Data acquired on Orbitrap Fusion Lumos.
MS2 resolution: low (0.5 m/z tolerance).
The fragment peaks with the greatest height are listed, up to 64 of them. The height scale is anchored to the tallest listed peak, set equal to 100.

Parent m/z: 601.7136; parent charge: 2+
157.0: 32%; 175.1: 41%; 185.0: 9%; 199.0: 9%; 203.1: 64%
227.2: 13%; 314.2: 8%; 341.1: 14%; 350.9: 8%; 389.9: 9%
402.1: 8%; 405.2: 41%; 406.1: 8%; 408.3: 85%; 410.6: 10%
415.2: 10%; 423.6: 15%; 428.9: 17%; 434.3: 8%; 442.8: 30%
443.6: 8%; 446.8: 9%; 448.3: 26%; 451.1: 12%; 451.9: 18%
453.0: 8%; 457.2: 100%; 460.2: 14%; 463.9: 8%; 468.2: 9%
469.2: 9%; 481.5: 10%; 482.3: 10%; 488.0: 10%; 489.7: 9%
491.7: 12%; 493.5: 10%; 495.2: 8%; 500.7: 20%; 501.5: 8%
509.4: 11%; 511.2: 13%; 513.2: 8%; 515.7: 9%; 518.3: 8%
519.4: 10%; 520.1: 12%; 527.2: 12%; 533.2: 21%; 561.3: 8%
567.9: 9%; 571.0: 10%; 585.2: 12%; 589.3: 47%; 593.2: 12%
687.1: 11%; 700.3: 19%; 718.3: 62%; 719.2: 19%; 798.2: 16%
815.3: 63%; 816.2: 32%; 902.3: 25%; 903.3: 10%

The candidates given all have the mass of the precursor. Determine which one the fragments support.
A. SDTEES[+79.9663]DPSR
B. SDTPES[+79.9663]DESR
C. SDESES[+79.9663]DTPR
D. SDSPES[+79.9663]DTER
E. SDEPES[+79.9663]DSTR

It's D: SDSPES[+79.9663]DTER. Matches (b and y ions) = 3 for A, 4 for B, 4 for C, 11 for D and 4 for E.

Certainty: 0.99
Fragment ions: 457.2 = y7^2+; 408.3 = y7-H3PO4^2+; 203.1 = b2; 815.3 = y7-H3PO4; 718.3 = y6-H3PO4; 589.3 = y5-H3PO4; 405.2 = y3; 175.1 = y1 or a2; 816.2 = y6; 157.0 = y1-H2O; 902.3 = y8-H3PO4; 500.7 = y8^2+; 700.3 = b7-H3PO4; 719.2 = y6-H3PO4 isotope; 451.9 = y8-H3PO4^2+; 798.2 = b7; 520.1 = y4; 585.2 = b6-H3PO4; 687.1 = y5; 903.3 = y8-H3PO4 isotope; 185.0 = b2-H2O; 406.1 = y3 isotope